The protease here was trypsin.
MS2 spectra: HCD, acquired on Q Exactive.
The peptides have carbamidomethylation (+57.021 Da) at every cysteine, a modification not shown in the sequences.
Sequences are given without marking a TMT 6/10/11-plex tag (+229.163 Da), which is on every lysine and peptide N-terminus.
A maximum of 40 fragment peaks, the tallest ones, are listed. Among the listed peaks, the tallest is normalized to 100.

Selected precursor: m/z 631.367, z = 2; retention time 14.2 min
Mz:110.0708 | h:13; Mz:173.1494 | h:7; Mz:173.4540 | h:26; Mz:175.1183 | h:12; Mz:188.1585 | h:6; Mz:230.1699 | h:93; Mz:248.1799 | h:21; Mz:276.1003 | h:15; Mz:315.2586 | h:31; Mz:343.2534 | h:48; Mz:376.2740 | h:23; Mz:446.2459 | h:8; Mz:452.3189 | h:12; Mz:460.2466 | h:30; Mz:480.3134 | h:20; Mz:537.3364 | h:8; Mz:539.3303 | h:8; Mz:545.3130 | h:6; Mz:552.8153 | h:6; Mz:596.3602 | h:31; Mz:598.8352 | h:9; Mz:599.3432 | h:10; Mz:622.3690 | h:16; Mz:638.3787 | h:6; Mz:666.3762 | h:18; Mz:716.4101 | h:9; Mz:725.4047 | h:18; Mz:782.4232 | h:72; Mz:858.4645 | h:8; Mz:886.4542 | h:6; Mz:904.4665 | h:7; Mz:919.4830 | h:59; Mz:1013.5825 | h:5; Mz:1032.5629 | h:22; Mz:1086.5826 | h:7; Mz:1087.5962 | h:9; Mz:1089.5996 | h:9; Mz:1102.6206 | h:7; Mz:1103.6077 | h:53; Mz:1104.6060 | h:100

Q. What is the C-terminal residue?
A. Lysine (K).

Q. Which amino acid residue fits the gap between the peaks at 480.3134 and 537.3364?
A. Observed difference: 57.0230. Matching residue: glycine (G). Residue mass: 57.0215.

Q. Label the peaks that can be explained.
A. 376.2740 -> y1 +K; 539.3303 -> y2 +Y; 596.3602 -> y3 +G; 725.4047 -> y4 +E; 782.4232 -> y5 +G; 919.4830 -> y6 +H; 460.2466 -> y6 2+; 343.2534 -> b1 +L; 480.3134 -> b2 +H; 537.3364 -> b3 +G; 666.3762 -> b4 +E; 886.4542 -> b6 +GY; 315.2586 -> a1; 452.3189 -> a2; 638.3787 -> a4; 858.4645 -> a6; 622.3690 -> parent-H2O 2+; 110.0708 -> imm. H; 230.1699 -> cleaved tag

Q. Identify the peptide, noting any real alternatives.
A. LHGEGYK [firm, 99%]